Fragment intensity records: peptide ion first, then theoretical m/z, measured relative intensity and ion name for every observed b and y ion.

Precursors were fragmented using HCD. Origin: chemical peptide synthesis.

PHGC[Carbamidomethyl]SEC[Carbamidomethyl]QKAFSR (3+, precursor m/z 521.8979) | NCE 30
1112.515; 0.036 y9 | 956.335; 0.037 b8 | 896.441; 0.040 y7 | 828.276; 0.033 b7 | 736.410; 0.063 y6 |
733.817; 0.259 y12++ | 668.246; 0.060 b6 | 665.287; 1.000 y11++ | 636.777; 0.081 y10++ | 608.352; 0.151 y5 |
556.761; 0.057 y9++ | 513.245; 0.060 y8++ | 480.257; 0.298 y4 | 452.171; 0.020 b4 | 448.724; 0.091 y7++ |
409.219; 0.109 y3 | 368.709; 0.039 y6++ | 304.679; 0.037 y5++ | 262.151; 0.033 y2 | 235.119; 0.323 b2 |
175.119; 0.041 y1

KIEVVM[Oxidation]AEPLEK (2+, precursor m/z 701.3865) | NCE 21
1273.671; 0.541 y11 | 1255.660; 0.326 b11 | 1160.587; 0.807 y10 | 1126.618; 0.254 b10 | 1031.544; 0.380 y9 |
932.476; 0.592 y8 | 916.481; 0.914 b8 | 833.407; 0.422 y7 | 787.438; 0.079 b7 | 686.372; 0.199 y6 |
637.339; 0.217 y11++ | 628.334; 0.058 b11++ | 615.335; 0.094 y5 | 569.366; 0.362 b5 | 507.270; 0.100 b9++ |
486.292; 1.000 y4 | 470.297; 0.367 b4 | 371.229; 0.104 b3 | 276.155; 0.224 y2 | 242.186; 0.214 b2 |
147.113; 0.355 y1

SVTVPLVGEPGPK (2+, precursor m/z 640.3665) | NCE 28
1093.625; 0.074 y11 | 992.578; 0.048 y10 | 893.509; 1.000 y9 | 796.456; 0.057 y8 | 683.372; 0.073 y7 |
584.304; 0.123 y6 | 496.792; 0.030 y10++ | 447.258; 0.345 y9++ | 398.240; 0.104 y4 | 387.224; 0.082 b4 |
288.155; 0.260 b3 | 187.108; 0.125 b2 | 147.113; 0.096 y1

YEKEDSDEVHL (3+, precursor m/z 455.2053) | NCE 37
943.400; 0.091 y8 | 814.358; 0.082 y7 | 699.331; 0.082 y6 | 665.278; 0.035 b5 | 612.299; 0.098 y5 |
550.251; 0.057 b4 | 497.272; 0.088 y4 | 368.229; 0.151 y3 | 293.113; 0.048 b2 | 269.161; 1.000 y2 |
132.102; 0.141 y1

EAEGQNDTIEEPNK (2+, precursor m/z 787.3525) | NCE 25
1373.618; 0.075 y12 | 1244.575; 0.355 y11 | 1216.496; 0.107 b11 | 1187.554; 0.088 y10 | 1087.454; 0.076 b10 |
1059.495; 0.485 y9 | 958.411; 0.062 b9 | 945.452; 0.236 y8 | 845.327; 0.036 b8 | 830.425; 0.215 y7 |
729.378; 0.145 y6 | 687.313; 0.198 y12++ | 622.791; 0.055 y11++ | 616.294; 0.363 y5 | 515.210; 0.072 b5 |
487.251; 0.352 y4 | 358.208; 1.000 y3 | 330.130; 0.102 b3 | 261.156; 0.054 y2 | 201.087; 0.161 b2 |
147.113; 0.087 y1

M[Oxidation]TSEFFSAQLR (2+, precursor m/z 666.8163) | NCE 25
1185.590; 0.183 y10 | 1084.542; 1.000 y9 | 997.510; 0.564 y8 | 868.468; 0.949 y7 | 846.334; 0.020 b7 |
759.302; 0.046 b6 | 721.399; 0.917 y6 | 612.233; 0.102 b5 | 574.331; 0.784 y5 | 487.299; 0.308 y4 |
465.165; 0.251 b4 | 434.737; 0.028 y7++ | 416.262; 0.282 y3 | 361.203; 0.016 y6++ | 336.122; 0.096 b3 |
288.203; 0.135 y2 | 249.090; 0.759 b2 | 175.119; 0.123 y1

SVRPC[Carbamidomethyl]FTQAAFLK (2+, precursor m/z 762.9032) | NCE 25
1378.694; 0.582 b12 | 1265.609; 0.641 b11 | 1182.598; 0.172 y10 | 1118.541; 0.683 b10 | 1047.504; 0.181 b9 |
689.850; 0.337 b12++ | 633.308; 0.423 b11++ | 559.774; 1.000 b10++ | 549.340; 0.141 y5 | 524.256; 0.644 b9++ |
478.302; 0.220 y4 | 407.265; 0.427 y3 | 343.209; 0.355 b3 | 260.197; 0.836 y2 | 147.113; 0.978 y1